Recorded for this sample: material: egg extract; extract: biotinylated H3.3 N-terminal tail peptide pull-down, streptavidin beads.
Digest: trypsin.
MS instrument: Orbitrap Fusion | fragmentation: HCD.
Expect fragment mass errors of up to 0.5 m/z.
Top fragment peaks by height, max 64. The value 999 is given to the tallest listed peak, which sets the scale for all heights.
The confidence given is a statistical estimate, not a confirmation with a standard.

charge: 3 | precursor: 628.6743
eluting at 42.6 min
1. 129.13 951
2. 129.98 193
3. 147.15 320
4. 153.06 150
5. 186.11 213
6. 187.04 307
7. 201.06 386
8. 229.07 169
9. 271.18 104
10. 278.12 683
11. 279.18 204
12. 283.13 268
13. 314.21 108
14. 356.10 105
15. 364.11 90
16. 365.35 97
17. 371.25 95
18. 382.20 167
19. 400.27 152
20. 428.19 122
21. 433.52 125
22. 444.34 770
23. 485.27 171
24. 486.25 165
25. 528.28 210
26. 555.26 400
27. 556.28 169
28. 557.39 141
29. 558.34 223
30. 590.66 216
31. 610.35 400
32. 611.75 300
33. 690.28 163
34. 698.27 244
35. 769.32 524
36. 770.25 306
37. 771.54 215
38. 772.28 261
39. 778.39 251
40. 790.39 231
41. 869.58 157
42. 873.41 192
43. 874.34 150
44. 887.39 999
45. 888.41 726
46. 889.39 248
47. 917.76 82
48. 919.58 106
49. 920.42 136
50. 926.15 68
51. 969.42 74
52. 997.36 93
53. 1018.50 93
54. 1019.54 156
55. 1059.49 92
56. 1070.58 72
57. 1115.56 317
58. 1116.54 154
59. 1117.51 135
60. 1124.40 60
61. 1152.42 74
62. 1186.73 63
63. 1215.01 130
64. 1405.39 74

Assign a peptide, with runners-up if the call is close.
{"DVKGQIGAPMPGKVIDMK": "99%"}

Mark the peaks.
129.13 y(1)-H2O
147.15 y(1)
187.04 a(2)
201.06 b(4)²⁺
278.12 y(2)
382.20 b(4)-H2O
400.27 b(4)
444.34 y(8)²⁺
528.28 b(5)
558.34 y(10)²⁺
590.66 y(17)³⁺
690.28 b(14)²⁺
698.27 b(7)
769.32 b(8)
770.25 b(8)+i
771.54 y(15)²⁺
790.39 y(7)
869.58 b(17)²⁺
887.39 y(8)
888.41 y(8)+i
969.42 a(10)
997.36 b(10)
1018.50 y(9)
1115.56 y(10)
1116.54 y(10)+i
1186.73 y(11)